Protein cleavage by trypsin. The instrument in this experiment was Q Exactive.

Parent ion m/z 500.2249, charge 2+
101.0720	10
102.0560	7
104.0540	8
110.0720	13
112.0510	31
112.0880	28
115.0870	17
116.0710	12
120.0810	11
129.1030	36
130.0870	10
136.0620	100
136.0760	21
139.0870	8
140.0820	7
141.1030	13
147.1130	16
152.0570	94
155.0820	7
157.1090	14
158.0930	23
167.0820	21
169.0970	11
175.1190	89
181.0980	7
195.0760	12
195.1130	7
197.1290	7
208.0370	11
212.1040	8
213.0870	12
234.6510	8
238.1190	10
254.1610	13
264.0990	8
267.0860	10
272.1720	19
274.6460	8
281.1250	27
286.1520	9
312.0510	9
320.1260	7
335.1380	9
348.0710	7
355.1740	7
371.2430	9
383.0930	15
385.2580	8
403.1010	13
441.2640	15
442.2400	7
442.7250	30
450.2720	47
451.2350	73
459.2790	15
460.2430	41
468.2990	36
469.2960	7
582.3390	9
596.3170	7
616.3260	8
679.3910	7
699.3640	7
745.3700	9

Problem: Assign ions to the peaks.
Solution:
175.12,y1
451.24,precursor-H3PO4++
112.09,immonium R-NH3
158.09,y1-NH3
157.11,y1-H2O
101.07,immonium Q
745.37,y6-H3PO4
286.15,b2
616.33,y5-H3PO4
104.05,immonium M
102.06,immonium E
355.17,b3-H3PO4
596.32,b5-H3PO4

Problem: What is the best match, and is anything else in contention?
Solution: RES[Phospho]IQMR
Confidence in the match: 0.99

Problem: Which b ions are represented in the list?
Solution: b2.